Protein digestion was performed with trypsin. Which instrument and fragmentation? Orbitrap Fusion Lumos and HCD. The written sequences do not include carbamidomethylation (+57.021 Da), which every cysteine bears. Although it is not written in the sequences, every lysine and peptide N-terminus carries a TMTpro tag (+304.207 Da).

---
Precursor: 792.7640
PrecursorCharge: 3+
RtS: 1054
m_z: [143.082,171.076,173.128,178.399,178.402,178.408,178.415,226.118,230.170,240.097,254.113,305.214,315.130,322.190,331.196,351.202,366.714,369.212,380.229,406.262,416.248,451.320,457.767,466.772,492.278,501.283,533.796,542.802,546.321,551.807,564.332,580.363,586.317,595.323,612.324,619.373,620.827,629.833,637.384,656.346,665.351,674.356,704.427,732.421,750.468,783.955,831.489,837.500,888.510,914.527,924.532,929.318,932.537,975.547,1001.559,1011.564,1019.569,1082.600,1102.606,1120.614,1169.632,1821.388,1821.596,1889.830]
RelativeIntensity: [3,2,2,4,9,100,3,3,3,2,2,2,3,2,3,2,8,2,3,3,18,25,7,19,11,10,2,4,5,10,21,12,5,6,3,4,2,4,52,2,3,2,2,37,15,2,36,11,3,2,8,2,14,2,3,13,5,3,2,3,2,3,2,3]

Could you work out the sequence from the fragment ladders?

The precursor at m/z 792.7640 with charge 3+ has a neutral mass of 2375.270 Da.

The y series is read from the C-terminus and starts from water plus a proton (19.018):
y1 451.320: +432.302 = K(+304.21)
y2 580.363: +129.043 = E
y3 637.384: +57.021 = G
y4 750.468: +113.084 = L/I
y5 837.500: +87.032 = S
y6 924.532: +87.032 = S
y7 1011.564: +87.032 = S
y8 1082.600: +71.036 = A
y9 1169.632: +87.032 = S
How far from the last y ion to MH+? 1206.65 = an unresolved gap

b-ion series, N-terminus onward, starting at 1.007 (a proton):
b1 406.262: +405.255 = T with the terminal +304.21
b3 564.332: +158.070 = tentatively A + S, or G + T, order unknown
b5 732.421: +168.089 = tentatively A + P, order unknown
b6 831.489: +99.068 = V
b7 932.537: +101.048 = T
b8 1019.569: +87.032 = S
b9 1120.614: +101.045 = T

b 1120.614 plus y 1169.632 differs from the neutral mass plus two protons by 87.04 = S

Together the steps give T[gap 158.070][gap 168.089]VTSTSSASSSLGEK, with each open stretch written as its mass. L = Leu or Ile.

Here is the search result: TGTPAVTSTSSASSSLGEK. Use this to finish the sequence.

158.070 = GT (calculated 158.069)
168.089 = PA (calculated 168.090)
Peptide mass: 2375.268 Da (calculated).

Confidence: almost certain
Peak identities: 305.214 [cleaved tag] | 369.212 [int TPAV] | 406.262 [b1] | 451.320 [y1] | 546.321 [b3-H2O] | 564.332 [b3] | 580.363 [y2] | 619.373 [y3-H2O] | 637.384 [y3] | 704.427 [a5] | 732.421 [b5] | 750.468 [y4] | 831.489 [b6] | 837.500 [y5] | 914.527 [b7-H2O] | 924.532 [y6] | 932.537 [b7] | 1001.559 [b8-H2O] | 1011.564 [y7] | 1019.569 [b8] | 1082.600 [y8] | 1102.606 [b9-H2O] | 1120.614 [b9] | 1169.632 [y9]